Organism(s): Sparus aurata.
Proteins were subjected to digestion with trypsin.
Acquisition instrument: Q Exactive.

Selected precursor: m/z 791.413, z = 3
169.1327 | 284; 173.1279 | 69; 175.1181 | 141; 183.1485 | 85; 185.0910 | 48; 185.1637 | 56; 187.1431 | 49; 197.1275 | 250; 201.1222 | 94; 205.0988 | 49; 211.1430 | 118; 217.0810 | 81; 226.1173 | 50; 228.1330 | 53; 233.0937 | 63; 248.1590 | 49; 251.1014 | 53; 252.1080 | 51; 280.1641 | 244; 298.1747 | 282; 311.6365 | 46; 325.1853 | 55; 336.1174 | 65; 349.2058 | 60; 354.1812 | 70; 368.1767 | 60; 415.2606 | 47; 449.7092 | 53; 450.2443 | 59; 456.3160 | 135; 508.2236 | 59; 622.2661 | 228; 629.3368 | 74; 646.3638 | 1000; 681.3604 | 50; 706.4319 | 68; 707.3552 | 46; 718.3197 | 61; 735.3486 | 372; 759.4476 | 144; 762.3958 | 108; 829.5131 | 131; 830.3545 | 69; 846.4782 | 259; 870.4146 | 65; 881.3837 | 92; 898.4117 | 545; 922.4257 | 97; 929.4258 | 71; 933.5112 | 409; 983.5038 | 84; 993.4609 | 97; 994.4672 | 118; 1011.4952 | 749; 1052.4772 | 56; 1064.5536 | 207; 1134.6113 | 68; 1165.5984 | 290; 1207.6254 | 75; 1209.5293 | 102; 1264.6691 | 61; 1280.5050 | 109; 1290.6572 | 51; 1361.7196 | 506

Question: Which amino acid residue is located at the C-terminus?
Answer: It is arginine (R).

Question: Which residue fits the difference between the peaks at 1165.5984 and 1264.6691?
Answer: The spacing of 99.0707 matches valine (V), whose residue mass is 99.0684.

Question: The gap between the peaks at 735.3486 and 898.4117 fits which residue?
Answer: A residue mass of 163.0633, that of tyrosine (Y), matches the observed gap of 163.0631.

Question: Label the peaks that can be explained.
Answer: 175.1181 y1, 450.2443 y3, 646.3638 y5, 759.4476 y6, 846.4782 y7, 933.5112 y8, 1064.5536 y9, 1165.5984 y10, 1264.6691 y11, 1361.7196 y12, 681.3604 y12^2+, 252.1080 b2, 508.2236 b5, 622.2661 b6, 311.6365 b6^2+, 735.3486 b7, 368.1767 b7^2+, 898.4117 b8, 449.7092 b8^2+, 1011.4952 b9, 1207.6254 b11, 629.3368 y5-NH3, 718.3197 b7-NH3, 881.3837 b8-NH3, 994.4672 b9-NH3, 1290.6572 b12-H2O, 707.3552 a7, 870.4146 a8, 983.5038 a9, 169.1327 internal-PV-CO, 173.1279 internal-VT-CO, 183.1485 internal-IP-CO, 197.1275 internal-PV, 201.1222 internal-VT, 205.0988 internal-TM-CO, 211.1430 internal-IP, 228.1330 internal-NL, 233.0937 internal-TM, 280.1641 internal-PVT-H2O, 298.1747 internal-PVT

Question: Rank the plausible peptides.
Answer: HNGAQNLYIPVTMSSIPVFQR
Reliability: very strong, 99%

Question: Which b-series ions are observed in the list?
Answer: b2, b5, b6, b7, b8, b9 and b11.

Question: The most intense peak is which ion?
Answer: The peak at m/z 646.3638 is y5: the last 5 residues (PVFQR), charge 1+.

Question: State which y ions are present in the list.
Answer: y1, y3, y5, y6, y7, y8, y9, y10, y11 and y12.

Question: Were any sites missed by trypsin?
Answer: No, none.